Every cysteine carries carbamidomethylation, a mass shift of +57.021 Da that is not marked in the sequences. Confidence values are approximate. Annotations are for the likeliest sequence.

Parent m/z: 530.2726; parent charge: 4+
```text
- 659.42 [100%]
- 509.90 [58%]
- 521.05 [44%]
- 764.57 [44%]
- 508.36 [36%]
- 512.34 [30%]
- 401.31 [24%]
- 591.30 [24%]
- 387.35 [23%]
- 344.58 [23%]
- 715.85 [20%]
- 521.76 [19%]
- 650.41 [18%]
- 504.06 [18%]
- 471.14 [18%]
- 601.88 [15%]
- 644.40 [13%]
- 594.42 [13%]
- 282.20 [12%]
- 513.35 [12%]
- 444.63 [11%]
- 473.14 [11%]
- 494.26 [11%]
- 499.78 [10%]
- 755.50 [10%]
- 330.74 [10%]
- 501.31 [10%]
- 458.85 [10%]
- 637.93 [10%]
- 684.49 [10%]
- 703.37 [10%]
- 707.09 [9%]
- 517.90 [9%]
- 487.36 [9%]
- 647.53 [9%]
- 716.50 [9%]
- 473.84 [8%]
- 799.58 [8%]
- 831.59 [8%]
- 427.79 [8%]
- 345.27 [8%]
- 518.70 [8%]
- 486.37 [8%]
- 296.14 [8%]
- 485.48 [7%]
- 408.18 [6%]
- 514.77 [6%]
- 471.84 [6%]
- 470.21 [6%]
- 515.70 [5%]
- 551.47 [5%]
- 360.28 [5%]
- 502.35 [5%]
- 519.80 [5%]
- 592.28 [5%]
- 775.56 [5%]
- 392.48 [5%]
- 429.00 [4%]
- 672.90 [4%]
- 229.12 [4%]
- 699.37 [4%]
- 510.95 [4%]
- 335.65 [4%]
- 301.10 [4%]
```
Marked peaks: 551.47 y10++; 601.88 y11++; 659.42 y12++; 715.85 y13++; 764.57 y14++; 644.40 y17+++; 345.27 b3; 591.30 b5; 458.85 b8++; 799.58 b14++; 592.28 b5 13C
Candidate peptides:
1. TSRVFPLDTNNHNTLFGGK	high
Modified residues: none
Intensity explained: 28%
Bond coverage: 8 of 18
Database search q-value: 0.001
Organism: Bacillus subtilis
Measured neutral mass: 2117.061 Da

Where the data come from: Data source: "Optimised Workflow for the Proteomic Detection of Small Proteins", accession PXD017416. The biological source of the sample is Bacillus subtilis subsp. subtilis str. 168. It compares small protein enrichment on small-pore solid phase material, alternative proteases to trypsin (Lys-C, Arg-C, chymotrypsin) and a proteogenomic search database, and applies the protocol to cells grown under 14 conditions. Experimental condition: strain: 168 trp+; material: cells; extract: Lys-C digest; method: LTQ Orbitrap Elite, CID. Protein digestion was performed with trypsin. Precursor fragmentation: CID. Expect fragment mass errors of up to 0.5 m/z.